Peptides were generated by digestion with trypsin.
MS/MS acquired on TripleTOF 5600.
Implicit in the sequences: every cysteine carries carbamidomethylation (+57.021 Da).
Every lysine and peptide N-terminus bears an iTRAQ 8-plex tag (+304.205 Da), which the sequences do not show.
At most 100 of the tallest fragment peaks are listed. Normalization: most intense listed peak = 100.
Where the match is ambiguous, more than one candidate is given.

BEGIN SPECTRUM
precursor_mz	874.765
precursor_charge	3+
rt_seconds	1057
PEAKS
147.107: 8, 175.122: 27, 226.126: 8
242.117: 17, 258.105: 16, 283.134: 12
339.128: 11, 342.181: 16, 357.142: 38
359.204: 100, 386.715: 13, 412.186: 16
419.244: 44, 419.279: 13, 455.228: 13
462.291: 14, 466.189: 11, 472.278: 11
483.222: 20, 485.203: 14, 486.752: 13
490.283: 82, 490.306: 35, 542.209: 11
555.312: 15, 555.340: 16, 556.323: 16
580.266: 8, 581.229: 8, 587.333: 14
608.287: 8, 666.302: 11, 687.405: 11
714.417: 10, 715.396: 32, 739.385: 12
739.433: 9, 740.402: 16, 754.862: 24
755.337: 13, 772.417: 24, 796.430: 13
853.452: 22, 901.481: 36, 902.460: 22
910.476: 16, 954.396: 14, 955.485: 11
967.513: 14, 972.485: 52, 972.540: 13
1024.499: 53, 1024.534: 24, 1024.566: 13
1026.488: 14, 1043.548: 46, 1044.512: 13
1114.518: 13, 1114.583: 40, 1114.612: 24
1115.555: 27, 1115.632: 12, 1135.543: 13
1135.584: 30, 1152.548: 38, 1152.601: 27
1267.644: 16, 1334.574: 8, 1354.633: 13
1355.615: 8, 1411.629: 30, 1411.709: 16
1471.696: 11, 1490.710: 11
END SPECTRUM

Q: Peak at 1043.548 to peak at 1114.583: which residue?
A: The two peaks differ by 71.035; this matches alanine (A), residue mass 71.037.

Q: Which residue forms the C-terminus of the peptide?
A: Arginine, symbol R.

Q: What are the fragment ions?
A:
ion	m/z
y1	175.12
y3	359.20
y8	796.43
y9	853.45
y10	910.48
y11	967.51
y12	1024.53
y15	1354.63
y16	1411.63
y17^2	754.86
b4	715.40
b5	772.42
b6	901.48
b8	1043.55
b9	1114.58
y3-NH3	342.18
y13-NH3	1135.54
y17-H2O	1490.71
b2-H2O	472.28
b7-NH3	955.49
a2	462.29
internal PGSD	357.14
internal PQGE	412.19
internal PQGEA	483.22
internal PGSDQ	485.20

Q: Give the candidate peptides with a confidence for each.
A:
  NAPQGEAAAPGSDQGGGGGPSPVPSR, probability 0.99